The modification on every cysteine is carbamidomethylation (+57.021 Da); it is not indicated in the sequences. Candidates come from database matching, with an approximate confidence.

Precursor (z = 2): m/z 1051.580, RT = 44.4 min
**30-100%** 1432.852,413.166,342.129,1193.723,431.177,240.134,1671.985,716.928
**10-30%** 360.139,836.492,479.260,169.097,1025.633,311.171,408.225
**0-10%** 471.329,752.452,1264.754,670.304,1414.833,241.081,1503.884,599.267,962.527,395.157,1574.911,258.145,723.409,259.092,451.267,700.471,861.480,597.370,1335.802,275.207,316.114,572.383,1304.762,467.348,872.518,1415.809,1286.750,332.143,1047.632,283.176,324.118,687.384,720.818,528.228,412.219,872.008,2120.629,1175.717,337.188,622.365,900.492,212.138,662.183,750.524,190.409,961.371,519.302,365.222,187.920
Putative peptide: [+42.0106]-SETAPAAPAAPAPVEKTPVKK (confident, 99%)
Calculated monoisotopic mass: 2101.1419 Da | Bonds covered: 14 of 20 | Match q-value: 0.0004 | Source protein: Histone H1.3 (H1-3, P43277) | Protein positions: 2-22 | Residues the ladder does not order: S1-E2, P11-A12, P13-E15, P18-V19
Ion assignments:
int AP	169.10
int APA	240.13
b2-H2O	241.08
int EK	258.15
b2	259.09
y2	275.21
int APAA	311.17
a3	332.14
int PAAP	337.19
b3-H2O	342.13
b3	360.14
int PAAPA	408.23
b4-H2O	413.17
b4	431.18
y4	471.33
int PAAPAA	479.26
b5	528.23
y5	572.38
y11 2+	597.37
b6	599.27
b7	670.30
y6	700.47
y14 2+	716.93
y15 2+	752.45
y17 2+	836.49
y18 2+	872.01
y18 2+ 13C	872.52
y9	1025.63
y11-H2O	1175.72
y11	1193.72
y12	1264.75
y13	1335.80
y14-H2O	1414.83
y14-NH3	1415.81
y14	1432.85
y15	1503.88
y16	1574.91
y17	1671.99

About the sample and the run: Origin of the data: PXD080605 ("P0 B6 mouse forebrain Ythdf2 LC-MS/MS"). Species sampled: Mus musculus. Sample conditions: strain: C57BL/6; material: forebrain; time: postnatal day 0; genotype: Mettl14 conditional knockout (Nestin-Cre); treatment: Ythdf2 antibody pull-down; extract: co-immunoprecipitation, in-gel digest. Enzyme: trypsin. Spectra were acquired by HCD fragmentation; the instrument was Q Exactive Plus.